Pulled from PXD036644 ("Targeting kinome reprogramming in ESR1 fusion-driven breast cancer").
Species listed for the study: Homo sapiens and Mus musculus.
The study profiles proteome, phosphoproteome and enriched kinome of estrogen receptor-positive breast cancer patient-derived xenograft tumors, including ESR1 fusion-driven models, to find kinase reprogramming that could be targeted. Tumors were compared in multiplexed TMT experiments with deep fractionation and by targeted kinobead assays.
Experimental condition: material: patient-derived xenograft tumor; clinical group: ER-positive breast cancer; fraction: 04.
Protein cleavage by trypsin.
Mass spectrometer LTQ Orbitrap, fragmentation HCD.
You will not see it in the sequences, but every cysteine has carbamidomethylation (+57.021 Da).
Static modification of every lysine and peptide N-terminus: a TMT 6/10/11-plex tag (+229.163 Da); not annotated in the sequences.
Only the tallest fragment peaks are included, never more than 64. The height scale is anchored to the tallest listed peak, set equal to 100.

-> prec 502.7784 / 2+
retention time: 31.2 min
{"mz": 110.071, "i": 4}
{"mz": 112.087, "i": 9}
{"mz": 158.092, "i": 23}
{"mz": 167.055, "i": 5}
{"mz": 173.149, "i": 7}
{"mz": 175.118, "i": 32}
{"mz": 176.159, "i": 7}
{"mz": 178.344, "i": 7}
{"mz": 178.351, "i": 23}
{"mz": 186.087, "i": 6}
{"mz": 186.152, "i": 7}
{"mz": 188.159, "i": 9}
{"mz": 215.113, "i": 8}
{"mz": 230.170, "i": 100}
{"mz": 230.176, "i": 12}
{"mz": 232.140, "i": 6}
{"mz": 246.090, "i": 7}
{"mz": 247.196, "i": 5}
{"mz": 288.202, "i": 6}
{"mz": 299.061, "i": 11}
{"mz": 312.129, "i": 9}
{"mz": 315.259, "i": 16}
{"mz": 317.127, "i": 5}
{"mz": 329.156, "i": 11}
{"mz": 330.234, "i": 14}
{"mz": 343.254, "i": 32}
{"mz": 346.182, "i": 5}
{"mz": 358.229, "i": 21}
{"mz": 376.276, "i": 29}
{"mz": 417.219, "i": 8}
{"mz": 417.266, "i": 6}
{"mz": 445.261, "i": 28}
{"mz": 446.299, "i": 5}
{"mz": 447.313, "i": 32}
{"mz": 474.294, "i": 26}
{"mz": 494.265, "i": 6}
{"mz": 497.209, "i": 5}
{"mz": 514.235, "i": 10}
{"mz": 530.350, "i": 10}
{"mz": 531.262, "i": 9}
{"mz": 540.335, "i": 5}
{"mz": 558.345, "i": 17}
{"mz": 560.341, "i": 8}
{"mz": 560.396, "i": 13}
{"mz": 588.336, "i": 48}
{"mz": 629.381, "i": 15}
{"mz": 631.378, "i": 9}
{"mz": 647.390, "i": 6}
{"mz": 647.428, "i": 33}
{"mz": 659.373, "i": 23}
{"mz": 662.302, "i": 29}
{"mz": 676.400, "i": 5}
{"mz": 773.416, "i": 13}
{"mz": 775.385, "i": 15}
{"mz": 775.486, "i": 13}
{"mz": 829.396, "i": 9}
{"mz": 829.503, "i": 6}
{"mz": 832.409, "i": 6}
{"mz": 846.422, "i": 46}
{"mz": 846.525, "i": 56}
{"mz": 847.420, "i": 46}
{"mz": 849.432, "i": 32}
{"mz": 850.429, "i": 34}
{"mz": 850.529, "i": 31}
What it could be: {"LMNANGR": 0.99}
PTMs: only the fixed ones | Monoisotopic mass: 1003.5436 Da | Matched intensity: 40% | Bonds covered: 6 of 6 | Stretches of unproven order: none
Peak labels: 112.087 is imm R-NH3; 158.092 is y1-NH3; 175.118 is y1; 215.113 is y2-NH3; 230.170 is whole tag; 232.140 is y2; 315.259 is a1; 317.127 is MNA internal; 329.156 is y3-NH3; 343.254 is b1; 346.182 is y3; 417.219 is y4; 446.299 is a2; 474.294 is b2; 494.265 is parent-NH3++; 514.235 is y5-NH3; 531.262 is y5; 560.341 is a3; 588.336 is b3; 631.378 is a4; 659.373 is b4; 662.302 is y6; 773.416 is b5